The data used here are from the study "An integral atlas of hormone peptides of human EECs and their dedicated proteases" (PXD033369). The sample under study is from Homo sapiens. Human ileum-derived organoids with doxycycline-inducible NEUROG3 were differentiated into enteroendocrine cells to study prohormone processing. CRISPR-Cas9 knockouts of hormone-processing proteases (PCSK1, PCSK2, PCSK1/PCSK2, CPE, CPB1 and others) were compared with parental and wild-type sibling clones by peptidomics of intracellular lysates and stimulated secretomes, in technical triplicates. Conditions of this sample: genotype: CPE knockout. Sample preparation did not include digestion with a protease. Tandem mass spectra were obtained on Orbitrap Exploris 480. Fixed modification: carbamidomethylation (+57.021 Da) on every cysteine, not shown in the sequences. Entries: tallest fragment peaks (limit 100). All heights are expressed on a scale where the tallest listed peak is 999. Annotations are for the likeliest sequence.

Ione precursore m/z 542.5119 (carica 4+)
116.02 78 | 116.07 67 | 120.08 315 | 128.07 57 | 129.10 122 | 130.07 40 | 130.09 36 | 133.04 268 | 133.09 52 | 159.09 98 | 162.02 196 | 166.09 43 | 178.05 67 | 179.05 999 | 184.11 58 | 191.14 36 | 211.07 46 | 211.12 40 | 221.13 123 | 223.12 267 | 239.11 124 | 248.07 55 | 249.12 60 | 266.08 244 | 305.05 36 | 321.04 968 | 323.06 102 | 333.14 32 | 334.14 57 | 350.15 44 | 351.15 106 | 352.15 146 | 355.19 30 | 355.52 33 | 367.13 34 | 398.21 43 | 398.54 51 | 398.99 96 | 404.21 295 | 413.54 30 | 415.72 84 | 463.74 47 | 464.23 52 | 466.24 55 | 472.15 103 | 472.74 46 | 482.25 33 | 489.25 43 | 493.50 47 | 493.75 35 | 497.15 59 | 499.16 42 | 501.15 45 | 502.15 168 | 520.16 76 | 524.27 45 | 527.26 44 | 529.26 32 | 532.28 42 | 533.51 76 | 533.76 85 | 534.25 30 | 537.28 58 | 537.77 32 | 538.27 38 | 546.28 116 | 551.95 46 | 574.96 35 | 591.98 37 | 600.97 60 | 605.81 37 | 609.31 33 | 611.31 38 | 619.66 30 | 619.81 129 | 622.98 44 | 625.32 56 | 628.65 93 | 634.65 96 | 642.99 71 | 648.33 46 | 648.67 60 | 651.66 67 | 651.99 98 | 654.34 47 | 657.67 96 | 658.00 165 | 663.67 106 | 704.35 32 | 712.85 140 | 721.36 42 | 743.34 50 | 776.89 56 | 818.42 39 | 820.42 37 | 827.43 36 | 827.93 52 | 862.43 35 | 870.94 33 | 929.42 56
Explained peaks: y1 = 179.05 | y2 = 266.08 | y3 = 367.13 | y6 = 743.34 | y7 = 929.42 | b7^2+ = 415.72 | b8^2+ = 472.74 | b9^2+ = 546.28 | b10^2+ = 619.81 | b10^3+ = 413.54 | b11^2+ = 712.85 | b12^2+ = 776.89 | b13^2+ = 827.43 | b13^3+ = 551.95 | b14^3+ = 600.97 | b15^3+ = 634.65 | b16^3+ = 663.67 | y2-H2O = 248.07 | b8-H2O^2+ = 463.74 | b8-NH3^2+ = 464.23 | b9-H2O^2+ = 537.28 | b9-NH3^2+ = 537.77 | b13-H2O^2+ = 818.42 | imm F = 120.08 | imm C(cam) = 133.04 | imm W = 159.09 | b9-NH3^2+ 13C = 538.27 | b13^2+ 13C = 827.93
Proposed sequence: ERKAGCKNFFWKTFTSC [near certain]
Modified residues: only the fixed ones | Chemical formula: C97H143N27O26S2 | Explained intensity: 37% | Bond coverage: 10 of 16 | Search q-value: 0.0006 | From protein: Somatostatin (SST, P61278) | Position in protein: 100-116 | Observed mass: 2166.018 Da | Order not shown by the fragments: E1-K7